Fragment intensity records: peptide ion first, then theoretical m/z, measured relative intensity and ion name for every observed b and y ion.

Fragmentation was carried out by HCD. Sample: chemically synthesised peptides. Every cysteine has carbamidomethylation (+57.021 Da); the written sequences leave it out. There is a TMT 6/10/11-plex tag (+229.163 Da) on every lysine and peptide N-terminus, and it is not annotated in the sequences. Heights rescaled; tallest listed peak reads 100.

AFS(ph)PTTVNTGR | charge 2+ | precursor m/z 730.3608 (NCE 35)
175.119 : 61 <y_1>
232.140 : 12 <y_2>
301.207 : 92 <b_1>
333.188 : 12 <y_3>
447.231 : 15 <y_4>
448.276 : 32 <b_2>
546.299 : 14 <y_5>
647.347 : 16 <y_6>
748.395 : 7 <y_7>
845.448 : 100 <y_8>

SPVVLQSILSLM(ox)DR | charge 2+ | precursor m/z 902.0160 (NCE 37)
175.119 : 58 <y_1>
290.146 : 8 <y_2>
317.202 : 100 <b_1>
414.255 : 2 <b_2>
437.181 : 1 <y_3>
513.323 : 37 <b_3>
550.265 : 1 <y_4>
612.392 : 49 <b_4>
637.297 : 3 <y_5>
725.476 : 27 <b_5>
750.381 : 3 <y_6>
853.534 : 18 <b_6>
863.466 : 2 <y_7>
940.567 : 17 <b_7>
950.498 : 6 <y_8>
1053.651 : 10 <b_8>
1078.556 : 5 <y_9>
1166.735 : 11 <b_9>
1191.640 : 5 <y_10>
1253.767 : 6 <b_10>
1290.709 : 3 <y_11>
1486.830 : 6 <y_13>
1628.913 : 1 <b_13>

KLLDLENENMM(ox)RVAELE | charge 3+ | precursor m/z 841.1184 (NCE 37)
148.060 : 8 <y_1>
261.145 : 7 <y_2>
294.218 : 10 <b_1(2+)>
350.760 : 13 <b_2(2+)>
407.302 : 11 <b_3(2+)>
464.815 : 100 <b_4(2+)>
521.357 : 13 <b_5(2+)>
585.879 : 23 <b_6(2+)>
587.428 : 6 <b_1>
642.900 : 14 <b_7(2+)>
700.512 : 3 <b_2>
707.421 : 13 <b_8(2+)>
716.394 : 3 <y_6>
764.443 : 13 <b_9(2+)>
813.596 : 2 <b_3>
829.963 : 4 <b_10(2+)>
928.623 : 7 <b_4>
1041.707 : 1 <b_5>
1170.750 : 2 <b_6>

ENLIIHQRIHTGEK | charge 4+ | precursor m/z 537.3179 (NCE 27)
332.197 : 12 <y_4(2+)>
359.213 : 2 <b_1>
376.276 : 55 <y_1>
400.727 : 5 <y_5(2+)>
445.588 : 43 <y_9(3+)>
473.256 : 17 <b_2>
475.287 : 7 <b_6(2+)>
483.283 : 26 <y_10(3+)>
495.295 : 24 <b_10(3+)>
505.318 : 10 <y_2>
520.977 : 3 <y_11(3+)>
528.977 : 16 <b_11(3+)>
535.319 : 12 <y_7(2+)>
539.316 : 7 <b_7(2+)>
547.984 : 7 <b_12(3+)>
586.340 : 66 <b_3>
590.999 : 10 <b_13(3+)>
599.349 : 57 <y_8(2+)>
663.387 : 16 <y_4>
667.878 : 100 <y_9(2+)>
673.909 : 5 <b_9(2+)>
699.424 : 43 <b_4>
724.420 : 67 <y_10(2+)>
742.438 : 24 <b_10(2+)>
780.962 : 5 <y_11(2+)>
812.508 : 16 <b_5>